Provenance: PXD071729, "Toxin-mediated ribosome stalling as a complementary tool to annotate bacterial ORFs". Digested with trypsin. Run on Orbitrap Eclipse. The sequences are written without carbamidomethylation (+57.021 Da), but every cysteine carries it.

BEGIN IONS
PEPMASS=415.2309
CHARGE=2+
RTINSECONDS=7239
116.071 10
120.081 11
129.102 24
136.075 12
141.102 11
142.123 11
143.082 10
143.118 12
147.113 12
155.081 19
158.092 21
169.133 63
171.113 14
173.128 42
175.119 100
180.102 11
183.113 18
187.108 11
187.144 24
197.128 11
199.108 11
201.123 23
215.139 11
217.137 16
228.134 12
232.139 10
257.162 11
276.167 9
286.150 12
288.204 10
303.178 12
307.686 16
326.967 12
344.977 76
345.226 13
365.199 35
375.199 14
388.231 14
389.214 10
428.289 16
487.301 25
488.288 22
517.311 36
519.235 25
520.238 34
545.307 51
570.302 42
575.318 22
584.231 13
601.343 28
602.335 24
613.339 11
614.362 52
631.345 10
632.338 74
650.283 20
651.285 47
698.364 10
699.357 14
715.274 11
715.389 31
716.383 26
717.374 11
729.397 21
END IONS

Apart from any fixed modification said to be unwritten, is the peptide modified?
No reportable modification.

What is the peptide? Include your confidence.
AGGVGIAER - 0.85 or VPGSVVDR as its M+1 isotope - 0.05
Another sequence also explains some of the peaks.

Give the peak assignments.
ion	m/z
y1	175.12
y3	375.20
y4	488.29
y5	545.31
y2-H2O	286.15
a3	158.09